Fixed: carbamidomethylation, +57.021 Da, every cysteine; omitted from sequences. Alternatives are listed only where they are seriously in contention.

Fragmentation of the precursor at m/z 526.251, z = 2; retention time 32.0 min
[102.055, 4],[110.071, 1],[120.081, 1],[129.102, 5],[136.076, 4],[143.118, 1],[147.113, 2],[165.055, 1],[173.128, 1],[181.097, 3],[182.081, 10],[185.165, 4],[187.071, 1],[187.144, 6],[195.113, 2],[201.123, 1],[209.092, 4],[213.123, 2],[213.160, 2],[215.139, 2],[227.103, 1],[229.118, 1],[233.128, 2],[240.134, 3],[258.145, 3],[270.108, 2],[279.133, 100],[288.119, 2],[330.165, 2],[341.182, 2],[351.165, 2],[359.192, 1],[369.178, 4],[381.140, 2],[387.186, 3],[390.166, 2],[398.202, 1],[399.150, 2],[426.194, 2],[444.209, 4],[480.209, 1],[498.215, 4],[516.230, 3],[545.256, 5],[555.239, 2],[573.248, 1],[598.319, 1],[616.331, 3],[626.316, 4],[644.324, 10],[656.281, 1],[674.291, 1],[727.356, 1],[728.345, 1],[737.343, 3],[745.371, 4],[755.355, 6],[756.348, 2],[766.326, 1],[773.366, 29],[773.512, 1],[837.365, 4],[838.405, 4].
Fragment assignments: {"y1 +Y": 182.081, "y2 +P": 279.133, "b2 +KE": 258.145, "b4 +GE": 444.209, "b5 +T": 545.256, "b6 +V": 644.324, "b7 +E": 773.366, "b7++": 387.186, "y3-H2O": 390.166, "b2-H2O": 240.134, "b4-H2O": 426.194, "b6-H2O": 626.316, "b7-H2O": 755.355, "a6": 616.331, "a7": 745.371, "int(TV-CO)": 173.128, "int(EG)": 187.071, "int(TV)": 201.123, "int(EP-H2O)": 209.092, "int(EP)": 227.103, "int(VE)": 229.118, "int(GET-H2O)": 270.108, "int(GET)": 288.119, "int(ETV)": 330.165, "imm E": 102.055, "imm Y": 136.076}
Proposed sequence: KEGETVEPY, 0.99
PTMs: none | Formula: C46H70N10O18 | Source protein: ATP-dependent RNA helicase A (DHX9, Q08211) | Precursor neutral mass: 1050.487 Da | Cleavage: one end was not made by the enzyme | Stretches of unproven order: K1-E2, G3-E4

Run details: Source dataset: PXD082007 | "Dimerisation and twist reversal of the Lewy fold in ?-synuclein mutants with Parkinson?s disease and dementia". The sample originates from Homo sapiens. Protein cleavage by trypsin. Fragmentation | HCD.